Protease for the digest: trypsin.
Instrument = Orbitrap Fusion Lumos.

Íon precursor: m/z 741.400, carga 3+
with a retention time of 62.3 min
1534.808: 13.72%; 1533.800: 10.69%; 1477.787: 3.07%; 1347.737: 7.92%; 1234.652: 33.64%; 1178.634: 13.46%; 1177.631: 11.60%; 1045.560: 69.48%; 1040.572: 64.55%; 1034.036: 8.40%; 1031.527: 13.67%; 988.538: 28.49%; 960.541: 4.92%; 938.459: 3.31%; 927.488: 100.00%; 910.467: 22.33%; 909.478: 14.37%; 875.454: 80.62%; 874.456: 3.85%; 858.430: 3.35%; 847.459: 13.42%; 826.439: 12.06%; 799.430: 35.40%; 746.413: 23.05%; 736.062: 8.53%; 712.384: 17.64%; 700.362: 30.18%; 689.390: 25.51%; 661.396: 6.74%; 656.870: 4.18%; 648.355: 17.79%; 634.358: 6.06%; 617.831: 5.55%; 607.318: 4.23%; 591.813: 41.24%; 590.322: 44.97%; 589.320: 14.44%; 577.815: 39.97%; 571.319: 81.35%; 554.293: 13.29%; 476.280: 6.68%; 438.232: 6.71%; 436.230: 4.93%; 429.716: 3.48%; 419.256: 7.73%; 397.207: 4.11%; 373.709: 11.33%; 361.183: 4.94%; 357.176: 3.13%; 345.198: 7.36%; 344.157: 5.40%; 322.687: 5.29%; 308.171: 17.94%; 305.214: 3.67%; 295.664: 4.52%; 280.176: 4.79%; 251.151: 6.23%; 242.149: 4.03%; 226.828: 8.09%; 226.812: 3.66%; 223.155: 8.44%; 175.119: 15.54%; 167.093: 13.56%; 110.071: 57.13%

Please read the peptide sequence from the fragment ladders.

The precursor m/z of 741.400 at charge 3+ translates to a neutral mass of 2221.178 Da.

y ladder, starting at 19.018 for water plus a proton, read from the C-terminus:
y1 175.119: +156.101 = R
y? 361.183: +186.064 = a gap consistent with W, or A + D, or E + G
y? 571.319: +210.136 = a gap consistent with L/I + P
y? 700.362: +129.043 = E
y? 799.430: +99.068 = V
y? 927.488: +128.058 = Q
y? 1040.572: +113.084 = L/I
y? 1177.631: +137.059 = H
y? 1234.652: +57.021 = G
y? 1347.737: +113.085 = L/I
y? 1533.800: +186.063 = a gap consistent with W, or A + D, or E + G
Remaining mass between the last y ion and MH+: 688.39 = a gap (residues unknown)

b series, read from the N-terminus, starting from a proton (1.007):
b1 419.256: +418.249 = N with the terminal +304.21
b2 476.280: +57.024 = G
b3 590.322: +114.042 = N
b4 689.390: +99.068 = V
b5 746.413: +57.023 = G
b6 875.454: +129.041 = E
b7 988.538: +113.084 = L/I
b8 1045.560: +57.022 = G

The steps fix (+304.21)-NGNVGELGHLQVE{210.136}{186.064}R, where a mass stands for residues that they leave open. L is written for L/I.

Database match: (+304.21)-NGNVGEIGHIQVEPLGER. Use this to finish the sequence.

The gap of 210.136 is PL, calculated 210.137.
The gap of 186.064 is GE, calculated 186.064.
Calculated mass 2221.178 Da; observed 2221.178 Da.

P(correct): 0.99
Peak annotations: 110.07 = H immonium | 175.12 = y1 | 223.16 = int HI-CO | 242.15 = int IQ | 251.15 = int HI | 305.21 = tag ion | 308.17 = int IGH | 344.16 = y3-NH3 | 357.18 = int QVE | 361.18 = y3 | 397.21 = int EPLG | 419.26 = b1 | 436.23 = int GHIQ | 476.28 = b2 | 554.29 = y5-NH3 | 571.32 = y5 | 589.32 = y10^2 | 590.32 = b3 | 591.81 = b9^2 | 617.83 = y11^2 | 648.36 = b10^2 | 661.40 = a4 | 689.39 = b4 | 700.36 = y6 | 712.38 = b11^2 | 746.41 = b5 | 799.43 = y7 | 826.44 = b13^2 | 847.46 = a6 | 858.43 = b6-NH3 | 875.45 = b6 | 909.48 = y8-H2O | 910.47 = y8-NH3 | 927.49 = y8 | 960.54 = a7 | 988.54 = b7 | 1040.57 = y9 | 1045.56 = b8 | 1177.63 = y10 | 1178.63 = y10 iso1 | 1234.65 = y11 | 1347.74 = y12 | 1533.80 = y14 | 1534.81 = y14 iso1